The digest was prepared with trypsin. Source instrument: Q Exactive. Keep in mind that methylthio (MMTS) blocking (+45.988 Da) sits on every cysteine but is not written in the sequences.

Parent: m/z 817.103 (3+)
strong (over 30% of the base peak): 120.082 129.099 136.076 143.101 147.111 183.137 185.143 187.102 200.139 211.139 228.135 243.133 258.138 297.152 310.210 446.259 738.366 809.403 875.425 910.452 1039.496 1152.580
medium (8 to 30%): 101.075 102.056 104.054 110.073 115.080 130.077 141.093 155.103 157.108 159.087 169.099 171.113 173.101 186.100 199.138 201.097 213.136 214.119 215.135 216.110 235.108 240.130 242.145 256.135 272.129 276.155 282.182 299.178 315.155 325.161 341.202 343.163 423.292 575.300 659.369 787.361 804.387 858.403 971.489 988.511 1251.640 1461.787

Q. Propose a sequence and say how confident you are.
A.
  NLSFAEAAALPLVIETAYEGLEK, very strong

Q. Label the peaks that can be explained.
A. 102.056: imm E; 120.082: imm F; 136.076: imm Y; 147.111: y1; 171.113: int(GL); 200.139: a2; 214.119: int(AAA); 228.135: b2; 235.108: int(SF); 243.133: int(IE); 276.155: y2; 282.182: int(ALP); 297.152: b3-18; 310.210: int(PLV); 343.163: int(AEAA); 446.259: y4; 575.300: y5; 738.366: y6; 787.361: b8-17; 804.387: b8; 809.403: y7; 858.403: b9-17; 875.425: b9; 910.452: y8; 971.489: b10-17; 988.511: b10; 1039.496: y9; 1152.580: y10; 1251.640: y11; 1461.787: y13

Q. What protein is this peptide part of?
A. Enoyl reductase (ER) domain-containing protein (KY290_024417, A0ABQ7USM8), residues 201 to 223; the same sequence is also encoded elsewhere (other genes: 1).